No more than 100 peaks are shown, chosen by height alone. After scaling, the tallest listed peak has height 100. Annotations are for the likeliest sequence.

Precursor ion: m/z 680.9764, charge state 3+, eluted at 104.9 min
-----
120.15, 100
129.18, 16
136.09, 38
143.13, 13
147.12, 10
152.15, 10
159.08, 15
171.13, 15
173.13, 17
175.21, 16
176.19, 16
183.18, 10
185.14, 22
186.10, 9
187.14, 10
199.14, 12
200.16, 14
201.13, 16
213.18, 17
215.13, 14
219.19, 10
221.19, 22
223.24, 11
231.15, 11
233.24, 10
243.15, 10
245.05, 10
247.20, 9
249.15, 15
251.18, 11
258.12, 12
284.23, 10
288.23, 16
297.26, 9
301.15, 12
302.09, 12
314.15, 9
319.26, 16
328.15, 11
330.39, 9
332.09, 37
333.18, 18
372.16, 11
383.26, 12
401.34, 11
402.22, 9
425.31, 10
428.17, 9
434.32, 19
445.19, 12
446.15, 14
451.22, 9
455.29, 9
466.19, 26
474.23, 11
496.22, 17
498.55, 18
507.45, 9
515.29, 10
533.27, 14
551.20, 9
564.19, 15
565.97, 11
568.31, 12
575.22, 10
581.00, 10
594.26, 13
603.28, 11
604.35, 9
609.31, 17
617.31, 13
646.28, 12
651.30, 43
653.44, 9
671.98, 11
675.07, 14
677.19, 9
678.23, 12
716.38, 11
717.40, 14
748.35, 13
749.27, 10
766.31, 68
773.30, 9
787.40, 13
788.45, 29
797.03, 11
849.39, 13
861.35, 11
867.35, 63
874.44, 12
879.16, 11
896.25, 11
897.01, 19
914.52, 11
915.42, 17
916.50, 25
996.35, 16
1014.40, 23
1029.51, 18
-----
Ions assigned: [(466.19, "y4"), (594.26, "y5 +Q"), (651.30, "y6 +G"), (766.31, "y7 +N[Deamidated]"), (867.35, "y8 +T"), (1014.40, "y9 +F"), (773.30, "y14^2"), (496.22, "b4"), (609.31, "b5 +I"), (788.45, "b14^2"), (215.13, "y2-17"), (301.15, "y3-18"), (302.09, "y3-17"), (748.35, "y7-18"), (849.39, "y8-18"), (678.23, "b6-18"), (120.15, "imm(F)"), (136.09, "imm(Y)")]
Top hit: YSMNISMSLFTN[Deamidated]GQFSGR - firm
Modified residues: deamidation on N12 | Theoretical neutral mass: 2039.9081 Da | Error: -0.4 ppm | Bond coverage: 8 of 17 | Protein's organism: Salmonella phage | Observed mass: 2039.907 Da | Residues whose order the peaks leave open: Y1-N4, S6-L9, F15-R18

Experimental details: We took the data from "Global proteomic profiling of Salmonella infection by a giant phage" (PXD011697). Organism: Salmonella phage SPN3US. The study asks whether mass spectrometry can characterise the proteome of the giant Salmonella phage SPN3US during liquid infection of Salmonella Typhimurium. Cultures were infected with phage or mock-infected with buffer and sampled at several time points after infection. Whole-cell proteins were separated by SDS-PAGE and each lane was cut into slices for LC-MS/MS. The sample: material: cells; medium: M9CA medium with glucose. Proteins were cut into peptides with trypsin. Instrument = Orbitrap Fusion Lumos. Fragment m/z values are accurate only to about 0.5.